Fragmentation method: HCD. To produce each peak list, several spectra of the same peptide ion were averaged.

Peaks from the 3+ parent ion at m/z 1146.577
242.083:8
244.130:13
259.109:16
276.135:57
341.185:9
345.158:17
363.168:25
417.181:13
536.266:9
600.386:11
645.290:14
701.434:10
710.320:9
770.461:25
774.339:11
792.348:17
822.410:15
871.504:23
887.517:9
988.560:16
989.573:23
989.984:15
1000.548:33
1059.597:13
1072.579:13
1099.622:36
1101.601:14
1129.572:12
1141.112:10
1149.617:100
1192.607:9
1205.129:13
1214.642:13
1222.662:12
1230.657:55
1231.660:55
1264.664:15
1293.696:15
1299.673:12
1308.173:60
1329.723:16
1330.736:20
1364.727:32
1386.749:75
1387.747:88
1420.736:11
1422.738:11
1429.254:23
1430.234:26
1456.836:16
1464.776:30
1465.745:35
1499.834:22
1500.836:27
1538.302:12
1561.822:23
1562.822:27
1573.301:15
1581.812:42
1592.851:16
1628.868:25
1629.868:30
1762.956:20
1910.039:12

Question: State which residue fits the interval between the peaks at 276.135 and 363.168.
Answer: gap=87.033; residue=serine (S); residue mass=87.032

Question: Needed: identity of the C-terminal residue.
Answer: Residue: lysine (K).

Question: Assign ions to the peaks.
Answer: 259.109 b(2)-NH3; 276.135 b(2); 345.158 b(3)-H2O; 363.168 b(3); 536.266 PGPHF internal; 600.386 y(5); 701.434 y(6); 710.320 b(6); 887.517 y(7); 988.560 y(8); 1059.597 y(9); 1072.579 y(19)^2; 1141.112 y(21)-NH3^2; 1149.617 y(21)^2; 1205.129 y(22)-H2O^2; 1222.662 y(10); 1264.664 y(23)^2; 1293.696 y(11); 1299.673 y(24)-NH3^2; 1308.173 y(24)^2; 1364.727 y(25)^2; 1420.736 y(26)-NH3^2; 1422.738 y(12); 1429.254 y(26)^2; 1464.776 y(27)^2; 1538.302 y(28)^2; 1573.301 y(29)-NH3^2; 1581.812 y(29)^2; 1592.851 y(14); 1762.956 y(16); 1910.039 y(17)

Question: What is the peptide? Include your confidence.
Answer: FQSFAEISTEPGPHFGLGLEAYATWTSPIRK - very strong, 99%

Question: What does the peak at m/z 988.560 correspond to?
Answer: m/z 988.560 is assigned as y(8), that is, the last 8 residues (TWTSPIRK), charge 1+.

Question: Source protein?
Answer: Exoribonuclease 2 (rnb, P30850), residues 471 to 501.